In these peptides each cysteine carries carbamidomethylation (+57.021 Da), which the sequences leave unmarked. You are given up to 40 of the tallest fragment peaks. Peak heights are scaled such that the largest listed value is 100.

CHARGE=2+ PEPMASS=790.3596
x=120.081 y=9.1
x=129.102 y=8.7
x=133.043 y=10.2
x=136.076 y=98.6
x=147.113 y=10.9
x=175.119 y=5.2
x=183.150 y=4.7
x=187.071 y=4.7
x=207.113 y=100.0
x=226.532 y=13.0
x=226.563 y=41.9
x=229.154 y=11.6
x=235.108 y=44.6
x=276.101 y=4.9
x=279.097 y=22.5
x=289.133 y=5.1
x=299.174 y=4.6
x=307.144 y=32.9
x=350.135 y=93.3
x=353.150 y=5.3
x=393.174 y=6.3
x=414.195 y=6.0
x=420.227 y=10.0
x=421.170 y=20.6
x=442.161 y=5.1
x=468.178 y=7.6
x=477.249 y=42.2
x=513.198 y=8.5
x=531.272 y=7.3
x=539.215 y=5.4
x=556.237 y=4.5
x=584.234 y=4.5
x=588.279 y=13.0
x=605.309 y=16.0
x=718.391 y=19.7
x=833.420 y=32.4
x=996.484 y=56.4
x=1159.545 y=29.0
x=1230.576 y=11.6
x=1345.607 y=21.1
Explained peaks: {"207.113": "a2", "136.076": "imm(Y)", "350.135": "b3", "996.484": "y8", "235.108": "b2", "477.249": "y4", "307.144": "y2", "833.420": "y7", "1159.545": "y9", "279.097": "int YD", "1345.607": "y11", "421.170": "b4", "718.391": "y6", "605.309": "y5", "588.279": "y5-NH3", "1230.576": "y10", "147.113": "y1", "133.043": "imm(C(cam))", "420.227": "y3", "129.102": "y1-H2O", "513.198": "int YDAY", "393.174": "a4", "442.161": "int YYD", "289.133": "y2-H2O", "187.071": "int DA", "299.174": "int LQG", "584.234": "b5", "556.237": "a5"}
Leading candidate: AYDAYYDLQGLCK (confidence 0.99)
Modifications: only the fixed ones; Chemical formula: C71H102N16O23S; Intensity explained: 86%; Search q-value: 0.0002; Source protein: Esterase (CBS1_03445, A0ABX5QR09); Species: Fervidobacterium changbaicum; Measured neutral mass: 1578.705 Da

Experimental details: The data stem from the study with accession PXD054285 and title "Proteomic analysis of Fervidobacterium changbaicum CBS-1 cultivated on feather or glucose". Species: Fervidobacterium changbaicum. The sample: strain: CBS-1; genome: CP026721. Enzyme used for proteolysis: trypsin. Data acquired on Orbitrap Exploris 480.